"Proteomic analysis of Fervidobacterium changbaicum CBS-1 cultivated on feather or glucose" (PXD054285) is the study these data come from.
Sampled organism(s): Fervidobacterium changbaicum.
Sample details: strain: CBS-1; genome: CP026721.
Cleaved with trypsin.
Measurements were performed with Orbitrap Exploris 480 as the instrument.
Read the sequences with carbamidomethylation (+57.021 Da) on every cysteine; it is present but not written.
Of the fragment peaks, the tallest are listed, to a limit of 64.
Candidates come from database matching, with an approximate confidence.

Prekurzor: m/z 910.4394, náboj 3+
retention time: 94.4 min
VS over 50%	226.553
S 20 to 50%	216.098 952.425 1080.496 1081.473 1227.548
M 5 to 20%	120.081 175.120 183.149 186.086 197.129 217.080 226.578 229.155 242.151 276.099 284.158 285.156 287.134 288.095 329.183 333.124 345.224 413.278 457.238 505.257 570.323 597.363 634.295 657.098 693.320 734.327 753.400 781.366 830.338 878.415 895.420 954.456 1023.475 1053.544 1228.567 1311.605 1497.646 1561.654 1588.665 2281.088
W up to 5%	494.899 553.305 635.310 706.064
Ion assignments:
1080.50  y10+
216.10  b2+
952.43  y8+
1227.55  y11+
120.08  imm. F
175.12  y1+
505.26  y4+
457.24  b4+
1023.48  y9+
570.32  b5+
329.18  b3+
781.37  y6+
242.15  internal-LQ
895.42  y7+
333.12  internal-GQM(ox)
186.09  internal-GQ
1053.54  b10-H2O+
285.16  internal-VGQ
345.22  y3+
634.30  y5+
276.10  internal-QM(ox)
553.31  b5-NH3+
Likeliest peptide: TNLQILDSSVVGQM(ox)FGAGNFECGIR
Confidence: 99%
Modifications: oxidation on M14 | Monoisotopic mass: 2728.2949 Da | Precursor error: +0.5 ppm | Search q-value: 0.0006 | Organism: Fervidobacterium changbaicum